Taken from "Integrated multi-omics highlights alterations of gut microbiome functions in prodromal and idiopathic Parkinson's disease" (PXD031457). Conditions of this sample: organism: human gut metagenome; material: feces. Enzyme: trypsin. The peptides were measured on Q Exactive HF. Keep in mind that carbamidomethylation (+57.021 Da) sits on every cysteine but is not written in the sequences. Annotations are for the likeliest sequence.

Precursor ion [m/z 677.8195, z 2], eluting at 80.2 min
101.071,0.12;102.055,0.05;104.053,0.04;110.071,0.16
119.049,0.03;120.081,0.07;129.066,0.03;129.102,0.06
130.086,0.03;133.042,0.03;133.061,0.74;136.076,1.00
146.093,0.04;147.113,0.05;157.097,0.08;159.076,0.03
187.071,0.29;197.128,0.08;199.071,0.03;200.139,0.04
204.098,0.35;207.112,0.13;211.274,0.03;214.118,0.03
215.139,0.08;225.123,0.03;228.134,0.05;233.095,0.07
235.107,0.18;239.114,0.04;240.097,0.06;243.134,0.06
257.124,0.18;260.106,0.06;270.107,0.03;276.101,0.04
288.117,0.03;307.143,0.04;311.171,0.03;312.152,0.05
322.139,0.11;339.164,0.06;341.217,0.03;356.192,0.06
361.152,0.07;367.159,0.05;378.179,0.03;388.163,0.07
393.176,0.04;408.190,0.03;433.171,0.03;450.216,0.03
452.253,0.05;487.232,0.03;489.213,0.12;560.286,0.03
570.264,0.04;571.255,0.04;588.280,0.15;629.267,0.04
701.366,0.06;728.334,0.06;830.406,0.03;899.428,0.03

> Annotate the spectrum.
Imm-Y = 136.076 | y1 = 133.061 | y2 = 204.098 | y2-NH3 = 187.071 | int(AY) = 235.107 | int(QQ) = 257.124 | b5 = 588.280 | int(AY-CO) = 207.112 | Imm-Q = 101.071 | b4 = 489.213 | int(SAY) = 322.139 | int(LE-CO) = 215.139 | b3 = 361.152 | b2 = 233.095 | int(MQQ) = 388.163 | b6 = 701.366 | int(LE) = 243.134 | int(MQ) = 260.106 | int(QQV) = 356.192 | y3 = 367.159 | Imm-E = 102.055 | int(QV) = 228.134 | Imm-M = 104.053 | b5-NH3 = 571.255 | b5-H2O = 570.264 | int(SAYA) = 393.176 | int(QV-CO) = 200.139 | a5 = 560.286 | int(SA) = 159.076 | b7 = 830.406 | int(ESA-H2O) = 270.107 | b8-H2O = 899.428 | int(MQQV) = 487.232 | int(QVL) = 341.217 | int(LE-H2O) = 225.123 | int(ESA) = 288.117

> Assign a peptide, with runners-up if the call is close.
  TMQQVLESAYAN: confident

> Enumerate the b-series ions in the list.
b2, b3, b4, b5, b6 and b7.